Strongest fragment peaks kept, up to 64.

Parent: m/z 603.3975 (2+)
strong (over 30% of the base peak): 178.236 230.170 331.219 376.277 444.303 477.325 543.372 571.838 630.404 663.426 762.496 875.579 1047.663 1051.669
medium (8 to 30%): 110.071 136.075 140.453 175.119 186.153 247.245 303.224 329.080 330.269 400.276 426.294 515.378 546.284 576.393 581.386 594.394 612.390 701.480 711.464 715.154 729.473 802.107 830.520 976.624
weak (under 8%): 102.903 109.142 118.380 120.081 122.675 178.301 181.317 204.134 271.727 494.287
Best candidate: (+229.16)-TLVSVTK(+229.16)
Match confidence: 99%
Formula: C49[13C]8H102N10[15N]2O15
Theoretical neutral mass: 1204.7797 Da
Error: +0.6 ppm
Intensity explained: 62%
Protein match: Heat shock protein 90 alpha family class A member 1 (HSP90AA1, A0ABI7XXT9)
Neutral mass: 1204.780 Da
Residues whose order the peaks leave open: none
Assignments: 230.170 (cleaved tag), 303.224 (a1), 331.219 (b1), 376.277 (y1), 426.294 (b2-H2O), 444.303 (b2), 477.325 (y2), 515.378 (a3), 543.372 (b3), 576.393 (y3), 594.394 (prec-H2O++), 612.390 (b4-H2O), 630.404 (b4), 663.426 (y4), 701.480 (a5), 711.464 (b5-H2O), 729.473 (b5), 762.496 (y5), 830.520 (b6), 875.579 (y6)

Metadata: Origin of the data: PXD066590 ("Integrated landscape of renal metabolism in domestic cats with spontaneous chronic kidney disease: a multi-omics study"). Derived from Felis catus. Conditions of this sample: material: kidney medulla. Peptides were generated by digestion with trypsin. The peptides were measured on Orbitrap Fusion Lumos.